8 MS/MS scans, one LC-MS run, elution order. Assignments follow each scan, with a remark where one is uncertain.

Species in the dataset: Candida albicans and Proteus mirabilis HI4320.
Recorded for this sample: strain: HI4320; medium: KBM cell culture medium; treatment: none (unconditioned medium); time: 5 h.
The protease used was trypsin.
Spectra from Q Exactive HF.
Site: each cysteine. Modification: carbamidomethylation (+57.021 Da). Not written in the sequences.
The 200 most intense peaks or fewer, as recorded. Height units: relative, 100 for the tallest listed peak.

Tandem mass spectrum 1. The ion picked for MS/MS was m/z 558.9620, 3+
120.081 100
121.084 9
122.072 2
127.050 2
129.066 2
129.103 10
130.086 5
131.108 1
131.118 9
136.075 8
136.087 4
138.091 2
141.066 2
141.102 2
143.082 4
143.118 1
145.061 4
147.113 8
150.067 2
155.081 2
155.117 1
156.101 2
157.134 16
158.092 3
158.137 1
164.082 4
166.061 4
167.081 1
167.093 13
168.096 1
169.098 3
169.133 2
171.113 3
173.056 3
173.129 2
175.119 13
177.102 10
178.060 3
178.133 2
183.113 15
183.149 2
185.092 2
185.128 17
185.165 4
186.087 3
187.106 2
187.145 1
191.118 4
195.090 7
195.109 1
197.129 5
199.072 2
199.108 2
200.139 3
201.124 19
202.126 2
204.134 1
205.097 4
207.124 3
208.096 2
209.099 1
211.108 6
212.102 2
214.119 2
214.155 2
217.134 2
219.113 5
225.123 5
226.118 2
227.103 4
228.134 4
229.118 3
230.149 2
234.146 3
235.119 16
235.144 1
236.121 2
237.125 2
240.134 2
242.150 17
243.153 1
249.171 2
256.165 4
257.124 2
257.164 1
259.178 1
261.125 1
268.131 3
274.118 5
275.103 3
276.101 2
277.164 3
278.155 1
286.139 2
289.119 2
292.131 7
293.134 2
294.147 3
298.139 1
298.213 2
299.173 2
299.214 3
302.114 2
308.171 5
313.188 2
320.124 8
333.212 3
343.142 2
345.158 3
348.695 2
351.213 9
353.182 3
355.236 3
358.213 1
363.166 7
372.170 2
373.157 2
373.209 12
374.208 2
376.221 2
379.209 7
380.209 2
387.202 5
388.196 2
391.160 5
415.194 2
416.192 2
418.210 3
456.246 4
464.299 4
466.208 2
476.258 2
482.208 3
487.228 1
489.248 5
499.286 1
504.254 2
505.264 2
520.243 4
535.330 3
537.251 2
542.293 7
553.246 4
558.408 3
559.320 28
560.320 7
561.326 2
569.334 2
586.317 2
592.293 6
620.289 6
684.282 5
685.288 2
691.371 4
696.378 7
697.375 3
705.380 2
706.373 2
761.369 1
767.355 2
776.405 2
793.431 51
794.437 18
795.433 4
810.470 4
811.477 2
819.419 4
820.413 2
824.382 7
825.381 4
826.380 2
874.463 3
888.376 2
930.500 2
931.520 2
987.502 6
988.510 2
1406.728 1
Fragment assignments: 175.119 [y1 +R], 696.378 [y6], 348.695 [y6++], 793.431 [y7 +P], 586.317 [y11++], 173.056 [b2 +N[Deamidated]G], 320.124 [b3 +F], 391.160 [b4 +A], 158.092 [y1-NH3], 257.164 [y2-NH3], 542.293 [y5-NH3], 776.405 [y7-NH3], 302.114 [b3-H2O], 145.061 [a2], 292.131 [a3], 363.166 [a4], 242.150 [internal AIG], 256.165 [internal AIA], 268.131 [internal PST-H2O], 286.139 [internal PST], 298.213 [internal IAI], 308.171 [internal IGH], 355.236 [internal IAIG], 379.209 [internal AIGH], 120.081 [imm F], 121.084 [imm F iso1], 243.153 [internal AIG iso1], 293.134 [a3 iso1], 380.209 [internal AIGH iso1], 794.437 [y7 iso1], 795.433 [y7 iso2]
Potential peptides:
1. N[Deamidated]GFAIAIGHPHPSTVR: moderate

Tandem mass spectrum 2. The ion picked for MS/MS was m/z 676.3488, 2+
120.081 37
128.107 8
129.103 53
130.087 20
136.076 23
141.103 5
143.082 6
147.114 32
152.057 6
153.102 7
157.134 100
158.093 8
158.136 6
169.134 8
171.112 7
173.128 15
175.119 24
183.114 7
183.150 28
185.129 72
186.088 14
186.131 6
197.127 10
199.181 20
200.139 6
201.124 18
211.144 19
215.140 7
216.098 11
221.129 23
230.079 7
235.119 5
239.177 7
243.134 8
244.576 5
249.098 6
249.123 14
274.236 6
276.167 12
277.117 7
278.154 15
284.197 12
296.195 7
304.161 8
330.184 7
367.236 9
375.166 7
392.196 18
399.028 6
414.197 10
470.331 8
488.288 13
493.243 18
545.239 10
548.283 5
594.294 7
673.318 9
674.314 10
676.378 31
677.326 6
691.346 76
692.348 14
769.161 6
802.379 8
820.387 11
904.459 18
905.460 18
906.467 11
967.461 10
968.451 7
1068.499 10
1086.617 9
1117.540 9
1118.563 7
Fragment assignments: 147.114 [y1 +K], 278.154 [y2 +M], 392.196 [y3 +N], 493.243 [y4 +T], 594.294 [y5 +T], 691.346 [y6 +P], 820.387 [y7 +E], 967.461 [y8 +F], 1068.499 [y9 +T], 185.129 [b2 +AI], 284.197 [b3 +V], 129.103 [y1-H2O], 130.087 [y1-NH3], 375.166 [y3-NH3], 674.314 [y6-NH3], 802.379 [y7-H2O], 367.236 [b4-H2O], 157.134 [a2], 173.128 [internal VT-CO], 183.114 [internal VT-H2O], 201.124 [internal VT], 216.098 [internal TN], 221.129 [internal TF-CO], 249.123 [internal TF], 277.117 [internal FE], 414.197 [internal PTTN], 545.239 [internal PTTNM], 120.081 [imm F], 158.136 [a2 iso1], 186.131 [b2 iso1], 692.348 [y6 iso1]
Potential peptides:
1. AIVTFEPTTNMK: very strong
Modified residues: none
Organism: Proteus mirabilis

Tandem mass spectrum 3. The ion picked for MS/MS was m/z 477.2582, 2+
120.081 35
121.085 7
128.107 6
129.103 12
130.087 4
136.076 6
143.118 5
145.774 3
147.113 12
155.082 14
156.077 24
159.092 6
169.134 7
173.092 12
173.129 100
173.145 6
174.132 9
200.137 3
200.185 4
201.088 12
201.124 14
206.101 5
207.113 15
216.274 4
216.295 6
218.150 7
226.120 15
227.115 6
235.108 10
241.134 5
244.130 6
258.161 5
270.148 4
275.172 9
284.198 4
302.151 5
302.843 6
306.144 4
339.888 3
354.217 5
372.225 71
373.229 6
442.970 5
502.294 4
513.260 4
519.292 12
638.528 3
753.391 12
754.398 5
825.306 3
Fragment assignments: 147.113 [y1 +K], 218.150 [y2 +A], 275.172 [y3 +G], 372.225 [y4 +P], 519.292 [y5 +F], 753.391 [y7 +SF], 201.124 [b2 +SL], 129.103 [y1-H2O], 130.087 [y1-NH3], 354.217 [y4-H2O], 270.148 [b3-H2O], 173.129 [a2], 155.082 [internal PG], 207.113 [internal SF-CO], 226.120 [internal PGA], 235.108 [internal SF], 302.151 [internal FPG], 120.081 [imm F], 121.085 [imm F iso1], 174.132 [a2 iso1], 373.229 [y4 iso1], 754.398 [y7 iso1]
Potential peptides:
1. SLSFFPGAK: very strong
Modified residues: none
Organism: Proteus mirabilis

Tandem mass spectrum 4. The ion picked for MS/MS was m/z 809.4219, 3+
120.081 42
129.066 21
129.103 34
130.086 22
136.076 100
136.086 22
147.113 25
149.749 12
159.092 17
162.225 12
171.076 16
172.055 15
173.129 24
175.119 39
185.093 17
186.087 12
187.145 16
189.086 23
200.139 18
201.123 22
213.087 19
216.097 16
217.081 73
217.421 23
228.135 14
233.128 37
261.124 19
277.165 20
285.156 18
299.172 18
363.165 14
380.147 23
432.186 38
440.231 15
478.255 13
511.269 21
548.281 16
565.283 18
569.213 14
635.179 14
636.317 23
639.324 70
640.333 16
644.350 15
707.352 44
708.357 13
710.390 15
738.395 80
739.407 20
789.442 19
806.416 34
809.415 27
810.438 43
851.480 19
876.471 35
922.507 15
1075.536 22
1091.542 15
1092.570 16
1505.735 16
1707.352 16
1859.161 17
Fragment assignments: 147.113 [y1 +K], 478.255 [y4 +TTE], 565.283 [y5 +S], 636.317 [y6 +A], 707.352 [y7 +A], 806.416 [y8 +V], 1075.536 [y21++], 277.165 [b2 +[Delta:H(2)C(2)]-HI], 440.231 [b3 +Y], 511.269 [b4 +A], 639.324 [b5 +Q], 738.395 [b6 +V], 851.480 [b7 +I], 922.507 [b8 +A], 129.103 [y1-H2O], 130.086 [y1-NH3], 136.086 [a1], 299.172 [internal AQV], 363.165 [internal YAQ], 136.076 [imm Y], 640.333 [b5 iso1], 708.357 [y7 iso1]
Potential peptides:
1. [Delta:H(2)C(2)]-HIYAQVIAPNGSETLVAASTTEK: strong
Modified residues: an acetaldehyde adduct on the N-terminus
Organism: Proteus mirabilis

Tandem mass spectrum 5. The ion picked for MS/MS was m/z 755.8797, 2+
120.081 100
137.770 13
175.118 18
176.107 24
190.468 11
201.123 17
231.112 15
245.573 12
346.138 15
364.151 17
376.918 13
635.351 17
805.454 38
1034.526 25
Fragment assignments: 175.118 [y1 +R], 635.351 [y5], 805.454 [y7 +GI], 1034.526 [y9 +ND], 364.151 [b3 +FTD], 231.112 [b2-H2O], 346.138 [b3-H2O], 120.081 [imm F]
Potential peptides:
1. FTDINDGIEALFR: strong
Modified residues: none
Organism: Proteus mirabilis

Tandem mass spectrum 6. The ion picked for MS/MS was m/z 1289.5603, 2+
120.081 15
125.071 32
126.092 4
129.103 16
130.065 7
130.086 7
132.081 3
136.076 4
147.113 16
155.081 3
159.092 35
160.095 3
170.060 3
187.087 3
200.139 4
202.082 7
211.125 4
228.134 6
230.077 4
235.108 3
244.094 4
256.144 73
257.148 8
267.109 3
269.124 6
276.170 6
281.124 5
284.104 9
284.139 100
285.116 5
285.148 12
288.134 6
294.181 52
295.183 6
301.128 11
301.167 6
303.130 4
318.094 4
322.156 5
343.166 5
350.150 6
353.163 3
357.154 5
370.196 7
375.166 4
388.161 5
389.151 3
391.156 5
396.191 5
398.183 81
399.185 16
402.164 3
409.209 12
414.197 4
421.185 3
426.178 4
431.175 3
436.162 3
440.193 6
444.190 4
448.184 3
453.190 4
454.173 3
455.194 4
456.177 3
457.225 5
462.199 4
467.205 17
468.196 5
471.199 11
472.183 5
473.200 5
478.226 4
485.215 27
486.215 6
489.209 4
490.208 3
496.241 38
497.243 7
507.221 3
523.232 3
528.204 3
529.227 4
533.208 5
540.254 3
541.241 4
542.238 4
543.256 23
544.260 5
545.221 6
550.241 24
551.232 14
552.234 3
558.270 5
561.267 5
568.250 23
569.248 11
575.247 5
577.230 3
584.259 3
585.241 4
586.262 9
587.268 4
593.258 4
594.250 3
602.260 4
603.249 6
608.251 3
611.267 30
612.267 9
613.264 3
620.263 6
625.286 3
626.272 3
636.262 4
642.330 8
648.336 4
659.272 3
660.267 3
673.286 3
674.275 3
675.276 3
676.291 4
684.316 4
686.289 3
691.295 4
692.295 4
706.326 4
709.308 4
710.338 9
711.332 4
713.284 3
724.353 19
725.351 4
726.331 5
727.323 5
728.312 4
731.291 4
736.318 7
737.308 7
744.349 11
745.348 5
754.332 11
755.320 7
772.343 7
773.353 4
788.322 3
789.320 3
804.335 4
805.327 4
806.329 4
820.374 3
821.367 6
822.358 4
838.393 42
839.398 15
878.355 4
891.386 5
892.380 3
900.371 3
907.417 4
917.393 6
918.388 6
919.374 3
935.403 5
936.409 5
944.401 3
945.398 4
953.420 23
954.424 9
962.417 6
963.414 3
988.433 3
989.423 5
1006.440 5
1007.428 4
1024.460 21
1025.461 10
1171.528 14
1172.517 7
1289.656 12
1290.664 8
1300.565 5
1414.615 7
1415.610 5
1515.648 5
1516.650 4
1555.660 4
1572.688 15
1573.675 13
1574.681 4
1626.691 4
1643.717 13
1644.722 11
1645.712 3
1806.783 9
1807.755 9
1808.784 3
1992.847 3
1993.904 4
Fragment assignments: 147.113 [y1 +K], 294.181 [y2 +F], 409.209 [y3 +D], 496.241 [y4 +S], 611.267 [y5 +D], 724.353 [y6 +L], 838.393 [y7 +N], 953.420 [y8 +D], 1024.460 [y9 +A], 1171.528 [y10 +F], 1300.565 [y11 +E], 1414.615 [y12 +N], 1515.648 [y13 +T], 1572.688 [y14 +G], 1643.717 [y15 +A], 822.358 [y15++], 1806.783 [y16 +Y], 1992.847 [y17 +W], 284.139 [b2 +PW], 398.183 [b3 +N], 485.215 [b4 +S], 586.262 [b5 +T], 772.343 [b6 +W], 935.403 [b7 +Y], 1006.440 [b8 +A], 129.103 [y1-H2O], 130.086 [y1-NH3], 276.170 [y2-H2O], 478.226 [y4-H2O], 593.258 [y5-H2O], 821.367 [y7-NH3], 1007.428 [y9-NH3], 1555.660 [y14-NH3], 1626.691 [y15-NH3], 467.205 [b4-H2O], 568.250 [b5-H2O], 754.332 [b6-H2O], 755.320 [b6-NH3], 917.393 [b7-H2O], 988.433 [b8-H2O], 989.423 [b8-NH3], 256.144 [a2], 558.270 [a5], 744.349 [a6], 200.139 [internal NL-CO], 202.082 [internal NS], 228.134 [internal NL], 230.077 [internal DN], 235.108 [internal YA], 244.094 [internal NE], 288.134 [internal TW], 301.128 [internal WN], 303.130 [internal NST], 318.094 [internal DSD], 322.156 [internal WY-CO], 350.150 [internal WY], 357.154 [internal STW-H2O], 375.166 [internal STW], 388.161 [internal WNS], 402.164 [internal GTNE], 414.197 [internal ADNL], 421.185 [internal WYA], 431.175 [internal LDSD], 448.184 [internal FADN], 462.199 [internal NEFA], 489.209 [internal WNST], 120.081 [imm F], 136.076 [imm Y], 159.092 [imm W], 160.095 [imm W iso1], 257.148 [a2 iso1], 295.183 [y2 iso1], 399.185 [b3 iso1], 486.215 [b4 iso1], 497.243 [y4 iso1], 587.268 [b5 iso1], 612.267 [y5 iso1], 725.351 [y6 iso1], 745.348 [a6 iso1], 773.353 [b6 iso1], 839.398 [y7 iso1], 918.388 [b7-H2O iso1], 936.409 [b7 iso1], 954.424 [y8 iso1], 1025.461 [y9 iso1], 1415.610 [y12 iso1], 1516.650 [y13 iso1], 1644.722 [y15 iso1], 1645.712 [y15 iso2]
Potential peptides:
1. PWNSTWYAGTNEFADNLDSDFK: very strong
Modified residues: none
Organism: Proteus mirabilis

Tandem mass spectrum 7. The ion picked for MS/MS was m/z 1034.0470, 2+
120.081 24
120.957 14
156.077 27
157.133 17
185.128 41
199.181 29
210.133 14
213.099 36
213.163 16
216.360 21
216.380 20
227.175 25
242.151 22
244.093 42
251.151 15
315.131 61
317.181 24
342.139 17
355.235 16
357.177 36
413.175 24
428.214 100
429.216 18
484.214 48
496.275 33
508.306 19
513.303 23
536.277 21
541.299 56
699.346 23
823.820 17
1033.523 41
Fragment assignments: 156.077 [y1 +H], 213.099 [y2 +G], 342.139 [y3 +E], 413.175 [y4 +A], 484.214 [y5 +A], 185.128 [b2 +IA], 428.214 [b4 +DQ], 541.299 [b5 +L], 157.133 [a2], 513.303 [a5], 199.181 [internal LI-CO], 227.175 [internal LI], 242.151 [internal QL], 244.093 [internal DQ], 315.131 [internal ADQ], 355.235 [internal QLI], 357.177 [internal DQL], 120.081 [imm F], 429.216 [b4 iso1]
Potential peptides:
1. IADQLIVGGGIANTFIAAEGH: strong
Modified residues: none
Organism: Proteus mirabilis

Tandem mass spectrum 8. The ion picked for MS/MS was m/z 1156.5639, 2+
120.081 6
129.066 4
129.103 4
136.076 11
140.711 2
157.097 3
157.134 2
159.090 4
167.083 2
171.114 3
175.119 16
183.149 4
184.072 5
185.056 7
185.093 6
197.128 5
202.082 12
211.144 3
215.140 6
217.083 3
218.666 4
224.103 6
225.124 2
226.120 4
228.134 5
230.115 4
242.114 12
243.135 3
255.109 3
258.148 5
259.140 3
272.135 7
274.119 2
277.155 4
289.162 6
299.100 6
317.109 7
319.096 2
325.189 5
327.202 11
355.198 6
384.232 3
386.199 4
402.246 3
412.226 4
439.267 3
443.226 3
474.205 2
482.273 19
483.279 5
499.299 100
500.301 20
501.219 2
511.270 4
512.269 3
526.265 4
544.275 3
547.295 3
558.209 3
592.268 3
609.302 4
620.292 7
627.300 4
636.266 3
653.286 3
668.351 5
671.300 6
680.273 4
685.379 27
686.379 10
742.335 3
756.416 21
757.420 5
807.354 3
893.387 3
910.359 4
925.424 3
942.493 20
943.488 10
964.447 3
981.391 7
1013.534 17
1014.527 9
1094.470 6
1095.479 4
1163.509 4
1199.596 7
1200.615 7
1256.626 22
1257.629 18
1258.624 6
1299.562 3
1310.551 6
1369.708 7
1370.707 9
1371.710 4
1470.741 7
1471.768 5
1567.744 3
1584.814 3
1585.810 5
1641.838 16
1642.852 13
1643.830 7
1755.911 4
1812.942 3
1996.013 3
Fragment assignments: 175.119 [y1 +R], 289.162 [y2 +N], 402.246 [y3 +L], 499.299 [y4 +P], 685.379 [y5 +W], 756.416 [y6 +A], 942.493 [y7 +W], 1013.534 [y8 +A], 1256.626 [y10 +GW], 1369.708 [y11 +L], 1584.814 [y13 +NT], 1641.838 [y14 +G], 1996.013 [y18], 202.082 [b2 +NS], 317.109 [b3 +D], 558.209 [b6 +PSG], 671.300 [b7 +L], 272.135 [y2-NH3], 482.273 [y4-NH3], 668.351 [y5-NH3], 184.072 [b2-H2O], 185.056 [b2-NH3], 299.100 [b3-H2O], 653.286 [b7-H2O], 157.097 [internal PS-CO], 167.083 [internal PS-H2O], 171.114 [internal GL], 183.149 [internal PL-CO], 185.093 [internal PS], 197.128 [internal TL-H2O], 211.144 [internal PL], 215.140 [internal TL], 224.103 [internal PSG-H2O], 228.134 [internal LN], 242.114 [internal PSG], 325.189 [internal PLN], 355.198 [internal PSGL], 511.270 [internal WPLN], 526.265 [internal PSGLGN], 159.090 [imm W], 483.279 [y4-NH3 iso1], 500.301 [y4 iso1], 512.269 [internal WPLN iso1], 686.379 [y5 iso1], 757.420 [y6 iso1], 1257.629 [y10 iso1], 1258.624 [y10 iso2], 1370.707 [y11 iso1], 1371.710 [y11 iso2], 1585.810 [y13 iso1], 1642.852 [y14 iso1]
Potential peptides:
1. NSDPSGLGNTLGWAWAWPLNR: very strong
Modified residues: none
Organism: Proteus mirabilis